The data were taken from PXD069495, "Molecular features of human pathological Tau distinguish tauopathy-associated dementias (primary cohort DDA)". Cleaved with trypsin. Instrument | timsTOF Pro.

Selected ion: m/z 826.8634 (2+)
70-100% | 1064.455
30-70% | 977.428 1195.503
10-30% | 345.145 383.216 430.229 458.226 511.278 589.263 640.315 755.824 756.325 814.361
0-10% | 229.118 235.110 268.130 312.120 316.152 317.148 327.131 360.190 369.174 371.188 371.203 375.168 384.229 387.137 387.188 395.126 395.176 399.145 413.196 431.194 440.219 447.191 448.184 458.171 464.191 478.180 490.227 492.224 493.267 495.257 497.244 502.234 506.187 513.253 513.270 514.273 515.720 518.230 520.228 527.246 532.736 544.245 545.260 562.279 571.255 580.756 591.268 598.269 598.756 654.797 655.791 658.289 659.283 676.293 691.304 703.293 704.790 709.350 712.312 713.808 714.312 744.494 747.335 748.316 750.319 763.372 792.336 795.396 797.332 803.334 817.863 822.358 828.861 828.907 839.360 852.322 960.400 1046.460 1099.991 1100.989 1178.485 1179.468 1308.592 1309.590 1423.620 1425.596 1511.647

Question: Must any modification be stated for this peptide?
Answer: Modified: yes (propionamide on C9).

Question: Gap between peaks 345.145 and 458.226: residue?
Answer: A gap of 113.081 fits leucine or isoleucine (L/I), residue mass 113.084.

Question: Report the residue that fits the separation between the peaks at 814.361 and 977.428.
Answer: The difference is 163.067, which corresponds to tyrosine (Y), residue mass 163.063.

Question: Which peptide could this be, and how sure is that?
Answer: {"AASDLMSYC[Propionamide]EQHAR": 0.99}

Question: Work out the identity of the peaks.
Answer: [(229.118, "internal DL"), (316.152, "internal SDL"), (317.148, "a4"), (327.131, "b4-H2O"), (345.145, "b4"), (383.216, "y3"), (387.188, "internal ASDL"), (430.229, "a5"), (440.219, "b5-H2O"), (447.191, "internal SDLM"), (458.226, "b5"), (493.267, "y4-H2O"), (511.278, "y4"), (532.736, "y8²⁺"), (571.255, "b6-H2O"), (589.263, "b6"), (640.315, "y5"), (654.797, "y10²⁺"), (658.289, "b7-H2O"), (676.293, "b7"), (703.293, "y11-H2O²⁺"), (712.312, "y11²⁺"), (755.824, "y12²⁺"), (756.325, "y12²⁺ M+1"), (797.332, "y6-NH3"), (814.361, "y6"), (817.863, "prec-H2O²⁺"), (839.360, "b8"), (960.400, "y7-NH3"), (977.428, "y7"), (1046.460, "y8-H2O"), (1064.455, "y8"), (1178.485, "y9-NH3"), (1195.503, "y9"), (1308.592, "y10"), (1309.590, "y10 M+1"), (1423.620, "y11")]

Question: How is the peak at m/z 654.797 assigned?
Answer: m/z 654.797: y10²⁺, the last 10 residues (LMSYCEQHAR), charge 2+.

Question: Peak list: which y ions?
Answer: y3, y4, y5, y6, y7, y8, y9, y10, y11 and y12.

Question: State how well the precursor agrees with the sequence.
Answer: Calc. m/z 826.8614, error +2.4 ppm.

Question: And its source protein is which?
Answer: Guanine nucleotide-binding protein G(I)/G(S)/G(O) subunit gamma-7 (GNG7, O60262), residues 31 to 44.